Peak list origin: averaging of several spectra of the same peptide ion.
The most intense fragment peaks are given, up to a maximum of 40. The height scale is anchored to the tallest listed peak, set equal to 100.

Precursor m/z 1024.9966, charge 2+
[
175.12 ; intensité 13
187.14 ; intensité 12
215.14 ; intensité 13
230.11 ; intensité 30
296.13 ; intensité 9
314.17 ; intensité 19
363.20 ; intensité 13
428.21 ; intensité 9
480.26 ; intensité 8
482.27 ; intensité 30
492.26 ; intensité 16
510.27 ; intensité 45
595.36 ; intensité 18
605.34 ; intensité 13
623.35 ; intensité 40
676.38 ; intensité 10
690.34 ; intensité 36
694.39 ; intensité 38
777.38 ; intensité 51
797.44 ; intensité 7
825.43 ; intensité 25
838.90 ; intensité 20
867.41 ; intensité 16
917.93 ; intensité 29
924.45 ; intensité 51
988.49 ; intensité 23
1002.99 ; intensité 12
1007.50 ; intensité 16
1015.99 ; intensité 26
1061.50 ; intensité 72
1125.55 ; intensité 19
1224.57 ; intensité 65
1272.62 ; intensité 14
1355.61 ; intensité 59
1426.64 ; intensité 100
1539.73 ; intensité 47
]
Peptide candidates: {"TLTGHLAMYHFSPTETSR": 0.99}
Formula: C90H137N25O28S; Monoisotopic mass: 2047.9786 Da; Bonds covered: 13 of 17; From protein: UDP-N-acetylglucosamine 2-epimerase (wecB, P27828)
Ions assigned:
[
175.12 ; intensité 13 y1
187.14 ; intensité 12 a2
215.14 ; intensité 13 b2
230.11 ; intensité 30 unknown
296.13 ; intensité 9 internal-TGH
314.17 ; intensité 19 unknown
363.20 ; intensité 13 y3
428.21 ; intensité 9 unknown
480.26 ; intensité 8 unknown
482.27 ; intensité 30 a5
492.26 ; intensité 16 unknown
510.27 ; intensité 45 b5
595.36 ; intensité 18 a6
605.34 ; intensité 13 b6-H2O
623.35 ; intensité 40 b6
676.38 ; intensité 10 b7-H2O
690.34 ; intensité 36 y6
694.39 ; intensité 38 b7
777.38 ; intensité 51 y7
797.44 ; intensité 7 a8
825.43 ; intensité 25 b8
838.90 ; intensité 20 y14++
867.41 ; intensité 16 y15++
917.93 ; intensité 29 y16++
924.45 ; intensité 51 y8
988.49 ; intensité 23 b9
1002.99 ; intensité 12 unknown
1007.50 ; intensité 16 unknown
1015.99 ; intensité 26 parent-H2O++
1061.50 ; intensité 72 y9
1125.55 ; intensité 19 b10
1224.57 ; intensité 65 y10
1272.62 ; intensité 14 b11
1355.61 ; intensité 59 y11
1426.64 ; intensité 100 y12
1539.73 ; intensité 47 y13
]

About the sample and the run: Sample origin: Escherichia coli. Frag. method: HCD.